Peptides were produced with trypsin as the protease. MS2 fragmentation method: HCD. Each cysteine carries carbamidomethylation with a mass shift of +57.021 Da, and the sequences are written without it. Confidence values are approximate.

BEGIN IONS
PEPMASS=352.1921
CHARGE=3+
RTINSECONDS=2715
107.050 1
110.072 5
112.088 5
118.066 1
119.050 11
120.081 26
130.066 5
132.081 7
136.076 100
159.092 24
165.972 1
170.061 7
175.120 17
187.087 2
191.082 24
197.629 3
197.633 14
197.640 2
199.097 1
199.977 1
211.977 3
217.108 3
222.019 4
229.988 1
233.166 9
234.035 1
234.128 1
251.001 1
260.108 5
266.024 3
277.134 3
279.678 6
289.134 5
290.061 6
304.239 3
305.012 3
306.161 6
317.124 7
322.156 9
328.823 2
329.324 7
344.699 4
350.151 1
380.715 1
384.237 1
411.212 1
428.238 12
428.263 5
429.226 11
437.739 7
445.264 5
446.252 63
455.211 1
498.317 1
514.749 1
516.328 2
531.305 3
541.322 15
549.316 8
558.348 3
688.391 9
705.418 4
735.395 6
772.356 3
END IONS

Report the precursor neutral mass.
Subtract 1.00728 from the m/z and multiply the result by 3: 1053.554 Da.

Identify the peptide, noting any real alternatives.
YWFLNRR (firm, 99%)

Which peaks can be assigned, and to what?
* 175.12 = y1
* 445.26 = y3
* 558.35 = y4
* 279.68 = y4^2+
* 705.42 = y5
* 446.25 = y6^2+
* 350.15 = b2
* 428.24 = y3-NH3
* 541.32 = y4-NH3
* 688.39 = y5-NH3
* 344.70 = y5-NH3^2+
* 437.74 = y6-NH3^2+
* 322.16 = a2
* 384.24 = int(LNR)
* 531.31 = int(FLNR)
* 112.09 = imm R-NH3
* 120.08 = imm F
* 136.08 = imm Y
* 159.09 = imm W

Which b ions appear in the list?
b2.

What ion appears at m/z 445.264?
Identity of m/z 445.264: y3 - the last 3 residues (NRR), charge 1+.